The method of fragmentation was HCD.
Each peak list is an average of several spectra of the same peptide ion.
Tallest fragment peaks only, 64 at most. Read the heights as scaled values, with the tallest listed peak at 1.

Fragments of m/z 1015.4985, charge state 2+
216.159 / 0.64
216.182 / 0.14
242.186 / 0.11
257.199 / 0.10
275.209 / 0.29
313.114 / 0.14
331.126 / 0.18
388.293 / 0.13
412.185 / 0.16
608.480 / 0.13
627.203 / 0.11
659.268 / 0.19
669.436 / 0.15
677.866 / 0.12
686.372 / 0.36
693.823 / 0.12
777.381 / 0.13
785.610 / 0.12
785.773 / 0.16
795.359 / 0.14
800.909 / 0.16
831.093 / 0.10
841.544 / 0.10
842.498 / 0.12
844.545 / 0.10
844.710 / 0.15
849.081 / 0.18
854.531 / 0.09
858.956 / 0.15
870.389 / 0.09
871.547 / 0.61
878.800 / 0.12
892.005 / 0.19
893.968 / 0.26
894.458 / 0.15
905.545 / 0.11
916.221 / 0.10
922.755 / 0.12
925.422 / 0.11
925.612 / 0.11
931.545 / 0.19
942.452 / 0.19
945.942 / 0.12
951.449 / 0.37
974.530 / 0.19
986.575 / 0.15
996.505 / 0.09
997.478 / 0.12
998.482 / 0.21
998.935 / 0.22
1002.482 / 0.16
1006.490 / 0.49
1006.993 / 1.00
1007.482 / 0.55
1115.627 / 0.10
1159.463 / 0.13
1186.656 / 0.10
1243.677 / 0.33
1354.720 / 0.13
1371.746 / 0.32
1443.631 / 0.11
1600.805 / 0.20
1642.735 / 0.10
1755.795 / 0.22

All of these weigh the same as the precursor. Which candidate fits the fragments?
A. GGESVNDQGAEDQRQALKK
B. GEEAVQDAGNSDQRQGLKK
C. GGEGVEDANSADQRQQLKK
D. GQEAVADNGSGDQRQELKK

Choose A, GGESVNDQGAEDQRQALKK. Series b and y, matched ions: 19 for A, 5 for B, 7 for C and 5 for D.

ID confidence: confident
Labelled peaks: {"int LK": 242.186, "y2-H2O": 257.199, "y2": 275.209, "b4-H2O": 313.114, "b4": 331.126, "y3": 388.293, "b5-H2O": 412.185, "b7": 659.268, "y12-NH3^2": 677.866, "y12^2": 686.372, "y14^2": 800.909, "y7-NH3": 854.531, "y7": 871.547, "y16^2": 893.968, "y16^2 isotope": 894.458, "b18^2": 942.452, "y8": 986.575, "parent-H2O^2": 1006.490, "parent-NH3^2": 1006.993, "parent-NH3^2 isotope": 1007.482, "y9": 1115.627, "b12": 1159.463, "y10": 1186.656, "y11": 1243.677, "y12-NH3": 1354.720, "y12": 1371.746, "b14": 1443.631, "y14": 1600.805, "b16": 1642.735, "b17": 1755.795}